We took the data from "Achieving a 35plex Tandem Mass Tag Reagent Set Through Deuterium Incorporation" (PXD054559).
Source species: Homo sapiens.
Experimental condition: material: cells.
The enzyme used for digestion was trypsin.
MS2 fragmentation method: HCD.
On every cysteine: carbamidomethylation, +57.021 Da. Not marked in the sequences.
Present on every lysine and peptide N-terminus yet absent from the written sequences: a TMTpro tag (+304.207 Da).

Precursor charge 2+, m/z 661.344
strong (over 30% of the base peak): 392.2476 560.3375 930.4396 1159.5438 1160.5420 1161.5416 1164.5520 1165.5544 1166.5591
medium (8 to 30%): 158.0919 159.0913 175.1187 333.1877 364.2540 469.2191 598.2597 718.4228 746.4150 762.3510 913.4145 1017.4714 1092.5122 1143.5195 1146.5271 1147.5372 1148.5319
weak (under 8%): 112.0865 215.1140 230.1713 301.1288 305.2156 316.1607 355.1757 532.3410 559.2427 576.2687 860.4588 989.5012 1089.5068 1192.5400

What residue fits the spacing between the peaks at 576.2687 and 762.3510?
Difference 186.0823, in line with tryptophan (W) (residue mass 186.0793).

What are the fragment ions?
y8 (930.44) | b3 (560.34) | b1 (392.25) | y3 (333.19) | y1 (175.12) | immonium W (159.09) | b4 (746.42) | y1-17 (158.09) | y8-17 (913.41) | internal PAWN (469.22) | a4 (718.42) | y6 (762.35) | internal PAWNE (598.26) | a1 (364.25) | immonium R-17 (112.09) | internal PAW (355.18) | y5 (576.27) | b6 (989.50) | b5 (860.46) | whole tag (305.22) | y3-17 (316.16) | y5-17 (559.24) | y2-17 (215.11) | a3 (532.34)

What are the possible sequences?
SPAWNETGR, probability 99%

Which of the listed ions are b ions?
b1, b3, b4, b5 and b6.

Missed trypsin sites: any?
Zero.

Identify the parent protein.
Trinucleotide repeat-containing gene 6B protein (TNRC6B, Q9UPQ9), residues 803 to 811.

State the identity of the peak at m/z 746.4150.
m/z 746.4150: b4, the first 4 residues (SPAW), charge 1+.